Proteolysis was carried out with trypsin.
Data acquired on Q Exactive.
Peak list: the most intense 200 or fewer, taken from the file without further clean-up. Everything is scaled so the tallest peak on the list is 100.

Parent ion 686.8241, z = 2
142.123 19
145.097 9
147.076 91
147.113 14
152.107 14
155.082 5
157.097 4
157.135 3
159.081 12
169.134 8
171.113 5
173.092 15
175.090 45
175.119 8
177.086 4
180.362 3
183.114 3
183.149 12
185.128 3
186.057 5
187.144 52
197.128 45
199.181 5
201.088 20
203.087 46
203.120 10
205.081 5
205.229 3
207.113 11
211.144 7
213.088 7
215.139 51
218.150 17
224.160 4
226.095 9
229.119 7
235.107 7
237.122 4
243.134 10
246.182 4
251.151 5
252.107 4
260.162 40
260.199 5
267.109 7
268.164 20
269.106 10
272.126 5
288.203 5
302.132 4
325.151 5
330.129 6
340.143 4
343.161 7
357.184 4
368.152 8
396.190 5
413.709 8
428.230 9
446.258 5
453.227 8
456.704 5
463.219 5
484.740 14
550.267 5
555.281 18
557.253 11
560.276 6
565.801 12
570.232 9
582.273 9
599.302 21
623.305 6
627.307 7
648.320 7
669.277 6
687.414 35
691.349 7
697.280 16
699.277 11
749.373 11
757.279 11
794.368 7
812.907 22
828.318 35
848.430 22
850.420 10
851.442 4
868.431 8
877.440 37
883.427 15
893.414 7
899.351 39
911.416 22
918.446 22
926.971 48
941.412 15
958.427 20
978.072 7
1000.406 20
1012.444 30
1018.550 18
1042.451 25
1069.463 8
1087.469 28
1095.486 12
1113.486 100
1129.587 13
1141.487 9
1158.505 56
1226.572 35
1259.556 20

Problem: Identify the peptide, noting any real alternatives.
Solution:
1) LTAEETEHMALQ (99%)

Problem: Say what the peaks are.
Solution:
- b10, 1113.49
- y1, 147.08
- y10, 1158.51
- a2, 187.14
- b2, 215.14
- b2-H2O, 197.13
- y2, 260.16
- b11, 1226.57
- y9, 1087.47
- b9, 1042.45
- b8, 911.42
- y5, 599.30
- internal AE, 201.09
- b3-H2O, 268.16
- y8, 958.43
- y11, 1259.56
- internal TA, 173.09
- y8-NH3, 941.41
- b10-H2O, 1095.49
- b10++, 557.25
- internal HM, 269.11
- y2-NH3, 243.13
- y10-NH3, 1141.49
- internal TA-CO, 145.10
- y5-NH3, 582.27
- y9-H2O, 1069.46
- internal HMAL, 453.23
- b6-H2O, 627.31
- b8-H2O, 893.41
- internal EH, 267.11
- internal AEE, 330.13
- internal TA-H2O, 155.08
- internal HMA, 340.14
- internal TAE, 302.13
- internal AL, 185.13
- internal AL-CO, 157.14

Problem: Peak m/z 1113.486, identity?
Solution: The peak at m/z 1113.486 belongs to b10, i.e. the first 10 residues (LTAEETEHMA), charge 1+.

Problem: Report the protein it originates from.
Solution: Protein TPLATE (TPLATE, F4J8D3), residues 1145 to 1156 (other genes whose proteins hold it: 1).

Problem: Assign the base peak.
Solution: Ion b10 is the peak at m/z 1113.486: the first 10 residues (LTAEETEHMA), charge 1+.